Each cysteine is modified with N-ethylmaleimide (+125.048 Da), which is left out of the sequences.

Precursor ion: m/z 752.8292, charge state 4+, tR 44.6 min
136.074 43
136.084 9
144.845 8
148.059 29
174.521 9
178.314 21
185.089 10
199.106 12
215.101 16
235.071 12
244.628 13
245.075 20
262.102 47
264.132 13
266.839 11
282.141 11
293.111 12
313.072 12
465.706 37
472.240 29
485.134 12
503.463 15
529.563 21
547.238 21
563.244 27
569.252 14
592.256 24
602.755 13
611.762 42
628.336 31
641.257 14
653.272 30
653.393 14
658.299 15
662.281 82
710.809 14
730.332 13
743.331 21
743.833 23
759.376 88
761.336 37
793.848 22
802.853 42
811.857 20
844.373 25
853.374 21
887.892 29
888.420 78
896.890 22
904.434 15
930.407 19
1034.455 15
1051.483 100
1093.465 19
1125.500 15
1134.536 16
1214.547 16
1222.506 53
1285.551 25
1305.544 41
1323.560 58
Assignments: 148.059 [y1+]; 262.102 [y2+]; 472.240 [y4+]; 628.336 [y5+]; 759.376 [y6+]; 888.420 [y7+]; 1051.483 [y8+]; 1285.551 [y10+]; 1305.544 [y22++]; 215.101 [b2+]; 730.332 [b7+]; 930.407 [b9+]; 465.706 [b9++]; 1093.465 [b10+]; 547.238 [b10++]; 1222.506 [b11+]; 611.762 [b11++]; 1323.560 [b12+]; 662.281 [b12++]; 710.809 [b13++]; 761.336 [b14++]; 811.857 [b15++]; 653.272 [b18+++]; 245.075 [y2-NH3+]; 1034.455 [y8-NH3+]; 602.755 [b11-H2O++]; 802.853 [b15-H2O++]; 853.374 [b16-H2O++]; 896.890 [b17-H2O++]; 185.089 [internal SP]; 199.106 [internal TP]; 235.071 [internal SM[Oxidation]]; 293.111 [internal YE]; 136.074 [imm Y]
Matches:
- VDSPHGHEAYETPTTTSM[Oxidation]YEMRPINE, probability 0.99
Molecular formula: C127H190N34O47S2 | Calculated mass: 3007.2964 Da | Precursor error: -2.9 ppm | Explained intensity: 72% | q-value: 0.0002

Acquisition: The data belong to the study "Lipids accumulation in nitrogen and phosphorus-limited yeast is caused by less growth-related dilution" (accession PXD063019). The study's record names Yarrowia lipolytica and Rhodotorula toruloides. Recorded for this sample: strain: IFO0880; material: cells; method: label-free data-dependent acquisition, Orbitrap Fusion Lumos. The proteins had been digested by trypsin. The technique used to fragment the peptides was HCD.